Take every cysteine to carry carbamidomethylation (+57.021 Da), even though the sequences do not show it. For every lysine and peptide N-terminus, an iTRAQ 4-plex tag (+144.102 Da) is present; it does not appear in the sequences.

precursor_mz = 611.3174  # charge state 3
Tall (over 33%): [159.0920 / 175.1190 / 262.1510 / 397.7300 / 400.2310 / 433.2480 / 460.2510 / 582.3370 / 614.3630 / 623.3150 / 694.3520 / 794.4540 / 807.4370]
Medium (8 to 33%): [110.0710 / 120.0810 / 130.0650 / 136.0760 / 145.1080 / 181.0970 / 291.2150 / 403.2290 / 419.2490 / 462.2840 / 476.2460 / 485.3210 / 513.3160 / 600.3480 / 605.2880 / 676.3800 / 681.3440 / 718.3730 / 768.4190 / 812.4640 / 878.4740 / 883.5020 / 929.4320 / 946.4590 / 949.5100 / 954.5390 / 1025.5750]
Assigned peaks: y1 (175.1190), y2 (262.1510), y4 (476.2460), y5 (605.2880), y6 (718.3730), y8 (946.4590), b3 (400.2310), b4 (513.3160), b5 (600.3480), y8-NH3 (929.4320), b5-H2O (582.3370), b6-H2O (768.4190), a4 (485.3210), imm. W (159.0920), cleaved tag (145.1080)
Leading candidate: SPAISWVNNLEVDSR as its M+1 isotope
Confidence in the match: high
Explained intensity: 38% | Bond coverage: 9 of 14 | Residues the ladder does not order: S1-A3, W6-V7, V12-D13

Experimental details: This sample is of Mus musculus origin. Recorded for this sample: material: sperm; itraq mix: Cmtm4 knockout and wild type. For digestion, trypsin was used. MS used: Q Exactive.